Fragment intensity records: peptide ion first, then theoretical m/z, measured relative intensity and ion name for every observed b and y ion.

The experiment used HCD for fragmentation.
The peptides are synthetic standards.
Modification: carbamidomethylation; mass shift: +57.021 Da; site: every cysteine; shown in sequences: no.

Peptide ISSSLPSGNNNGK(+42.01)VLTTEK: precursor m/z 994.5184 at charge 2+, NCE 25
147.113   2 <y1>
375.187   14 <b4>
377.203   7 <y3>
478.251   11 <y4>
488.271   20 <b5>
591.335   10 <y5>
690.403   7 <y6>
750.886   100 <y14++>
807.428   15 <y15++>
850.944   3 <y16++>
894.460   8 <y17++>
937.976   2 <y18++>
1031.573   3 <y9>
1145.616   3 <y10>
1259.659   3 <y11>
1316.680   3 <y12>
1397.702   2 <b14>
1403.713   2 <y13>
1500.765   81 <y14>

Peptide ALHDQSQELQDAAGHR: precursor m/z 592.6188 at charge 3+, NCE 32
175.119   16 <y1>
185.103   1 <y3++>
185.128   2 <b2>
220.622   4 <y4++>
256.140   7 <y5++>
312.178   5 <y2>
313.654   5 <y6++>
322.187   12 <b3>
326.656   4 <b6++>
369.199   22 <y3>
377.683   7 <y7++>
390.685   9 <b7++>
434.225   8 <y8++>
437.214   9 <b4>
440.236   40 <y4>
455.207   20 <b8++>
498.746   1 <y9++>
511.274   54 <y5>
511.749   5 <b9++>
565.273   17 <b5>
606.292   2 <y11++>
626.300   100 <y6>
633.291   5 <b11++>
652.305   15 <b6>
670.321   2 <y12++>
727.835   5 <y13++>
754.359   78 <y7>
780.363   22 <b7>
796.364   10 <y14++>
867.443   19 <y8>
909.406   73 <b8>
996.486   7 <y9>
1022.490   17 <b9>
1150.549   1 <b10>
1211.576   1 <y11>
1265.576   1 <b11>

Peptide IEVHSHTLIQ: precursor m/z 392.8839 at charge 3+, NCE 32
147.076   100 <y1>
240.134   3 <b4++>
243.134   36 <b2>
260.160   6 <y2>
352.180   18 <b6++>
402.704   34 <b7++>
479.261   9 <b4>
566.293   10 <b5>
703.352   16 <b6>
804.400   21 <b7>
917.484   6 <b8>

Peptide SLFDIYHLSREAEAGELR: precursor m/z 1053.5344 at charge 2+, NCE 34
175.119   39 <y1>
201.123   18 <b2>
288.203   72 <y2>
348.192   6 <b3>
463.219   25 <b4>
545.304   34 <y5>
576.303   8 <b5>
684.355   9 <y12++>
745.384   17 <y7>
765.887   13 <y13++>
822.429   100 <y14++>
874.427   11 <y8>
876.425   11 <b7>
953.476   8 <y16++>
966.479   7 <b17++>
989.509   24 <b8>
1030.528   6 <y9>
1561.765   8 <b13>
1818.866   16 <b16>

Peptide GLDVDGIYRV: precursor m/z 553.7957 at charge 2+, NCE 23
118.086   10 <y1>
171.113   20 <b2>
274.187   7 <y2>
286.140   50 <b3>
361.695   4 <y6++>
385.208   12 <b4>
437.251   22 <y3>
468.743   3 <y8++>
495.256   6 <b9++>
500.235   10 <b5>
550.335   7 <y4>
607.356   41 <y5>
670.341   4 <b7>
722.383   100 <y6>
821.452   28 <y7>
936.479   58 <y8>